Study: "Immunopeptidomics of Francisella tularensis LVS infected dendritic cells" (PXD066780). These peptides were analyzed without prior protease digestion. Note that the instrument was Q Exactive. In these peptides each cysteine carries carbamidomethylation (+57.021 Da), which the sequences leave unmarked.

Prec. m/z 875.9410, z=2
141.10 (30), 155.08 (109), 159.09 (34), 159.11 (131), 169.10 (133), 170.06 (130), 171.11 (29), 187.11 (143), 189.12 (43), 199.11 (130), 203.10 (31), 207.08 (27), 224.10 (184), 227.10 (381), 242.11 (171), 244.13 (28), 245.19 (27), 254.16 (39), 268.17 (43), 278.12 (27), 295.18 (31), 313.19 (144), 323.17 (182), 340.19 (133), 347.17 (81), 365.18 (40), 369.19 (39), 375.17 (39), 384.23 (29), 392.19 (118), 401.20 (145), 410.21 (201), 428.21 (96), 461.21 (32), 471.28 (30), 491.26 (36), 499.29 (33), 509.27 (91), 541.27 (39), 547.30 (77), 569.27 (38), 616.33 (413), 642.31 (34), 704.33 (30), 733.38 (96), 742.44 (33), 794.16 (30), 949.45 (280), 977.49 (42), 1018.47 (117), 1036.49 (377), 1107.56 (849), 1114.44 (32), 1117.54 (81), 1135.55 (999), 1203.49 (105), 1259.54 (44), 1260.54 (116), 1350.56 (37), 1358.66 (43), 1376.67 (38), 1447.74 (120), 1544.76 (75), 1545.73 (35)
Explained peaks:
m/z 159.09: imm(W)
m/z 171.11: y2-H2O
m/z 189.12: y2
m/z 224.10: int. PGS-H2O
m/z 242.11: int. PGS
m/z 244.13: int. GSV
m/z 384.23: b3
m/z 428.21: int. PGSVS
m/z 547.30: b4
m/z 616.33: y7
m/z 733.38: b5
m/z 949.45: b7
m/z 1018.47: b8-H2O
m/z 1036.49: b8
m/z 1107.56: a9
m/z 1117.54: b9-H2O
m/z 1135.55: b9
m/z 1358.66: b12-H2O
m/z 1376.67: b12
m/z 1544.76: b14-H2O
m/z 1545.73: b14-NH3
Best match: RNIYWTDSVPGSVSVA
Probability correct: 0.99
PTMs: none
Chemical formula: C78H119N21O25
Calculated mass: 1749.8686 Da
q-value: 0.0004
Protein match: Low-density lipoprotein receptor (Ldlr, P35951)
Taxon: Mus musculus
Measured neutral mass: 1749.867 Da